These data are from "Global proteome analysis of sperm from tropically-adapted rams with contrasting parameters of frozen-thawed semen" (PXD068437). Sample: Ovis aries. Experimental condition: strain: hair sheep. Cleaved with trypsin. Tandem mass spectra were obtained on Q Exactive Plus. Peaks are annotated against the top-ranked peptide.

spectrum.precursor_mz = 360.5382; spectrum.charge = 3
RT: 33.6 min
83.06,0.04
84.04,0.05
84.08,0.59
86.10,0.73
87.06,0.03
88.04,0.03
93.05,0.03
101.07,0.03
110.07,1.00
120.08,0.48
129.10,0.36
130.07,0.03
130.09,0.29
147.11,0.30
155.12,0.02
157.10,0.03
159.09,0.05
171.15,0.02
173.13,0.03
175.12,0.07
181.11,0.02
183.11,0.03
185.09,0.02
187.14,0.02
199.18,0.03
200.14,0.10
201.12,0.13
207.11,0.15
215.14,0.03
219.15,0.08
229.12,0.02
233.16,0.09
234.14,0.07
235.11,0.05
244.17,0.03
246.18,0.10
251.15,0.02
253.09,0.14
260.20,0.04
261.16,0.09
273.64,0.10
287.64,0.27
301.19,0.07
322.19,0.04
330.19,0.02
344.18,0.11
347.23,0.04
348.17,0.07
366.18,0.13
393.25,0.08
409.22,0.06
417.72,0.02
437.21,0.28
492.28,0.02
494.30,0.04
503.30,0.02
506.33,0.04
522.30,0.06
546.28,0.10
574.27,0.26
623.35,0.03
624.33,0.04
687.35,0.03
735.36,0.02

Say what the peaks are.
  147.11 y1
  246.18 y2
  393.25 y3
  506.33 y4
  253.09 b2
  366.18 b3
  437.21 b4
  574.27 b5
  287.64 b5(2+)
  687.35 b6
  344.18 b6(2+)
  417.72 b7(2+)
  129.10 y1-18
  130.09 y1-17
  348.17 b3-18
  409.22 a4
  546.28 a5
  201.12 int. DL-28
  229.12 int. DL
  233.16 int. IF-28
  251.15 int. HI
  261.16 int. IF
  322.19 int. LAH
  84.08 imm K-17
  86.10 imm L/I
  88.04 imm D
  110.07 imm H
  120.08 imm F

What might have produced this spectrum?
HDLAHIFVK (very high, 99%)

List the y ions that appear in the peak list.
y1, y2, y3 and y4.

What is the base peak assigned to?
m/z 110.07 is assigned as imm H, that is, the immonium ion of histidine.